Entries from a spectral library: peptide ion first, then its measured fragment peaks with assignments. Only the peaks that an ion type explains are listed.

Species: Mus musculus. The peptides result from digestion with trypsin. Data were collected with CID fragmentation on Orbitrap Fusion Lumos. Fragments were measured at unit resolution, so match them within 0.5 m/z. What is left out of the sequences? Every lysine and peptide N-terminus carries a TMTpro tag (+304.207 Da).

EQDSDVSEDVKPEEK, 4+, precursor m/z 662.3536
403.8 (7692)[y(4) 2+] 433.2 (1402)[y(1)-H2O]
451.3 (2015)[y(1)] 533.1 (922)[b(7) 2+]
580.3 (1340)[y(2)] 620.0 (4902)[y(5) 2+]
704.9 (3689)[b(10) 2+] 727.1 (1804)[y(7) 2+]
806.5 (10000)[y(4)] 807.4 (2971)[y(4) 13C]
835.2 (955)[y(9) 2+] 920.8 (7322)[b(11) 2+]
978.4 (1251)[b(6)]
Confidence: 0.99

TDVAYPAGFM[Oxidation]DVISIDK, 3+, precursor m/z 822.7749
451.2 (1498)[y(1)] 548.3 (320)[y(2)-H2O]
566.3 (9219)[y(2)] 567.3 (1683)[y(2) 13C]
679.4 (1139)[y(3)] 691.4 (1042)[b(4)]
745.0 (787)[b(11) 2+] 748.4 (333)[y(4)-H2O]
766.5 (3159)[y(4)] 767.6 (913)[y(4) 13C]
794.4 (2566)[b(12) 2+] 807.2 (1865)[y(12) 2+]
851.3 (7661)[b(13) 2+] 854.5 (4690)[b(5)]
855.4 (1766)[b(5) 13C] 879.5 (1143)[y(5)]
880.6 (533)[y(5) 13C] 888.6 (316)[y(13) 2+]
894.7 (1342)[b(14) 2+] 942.3 (10000)[b(15)-H2O 2+]
1022.6 (481)[b(7)] 1226.5 (314)[b(9)]
Confidence: 0.99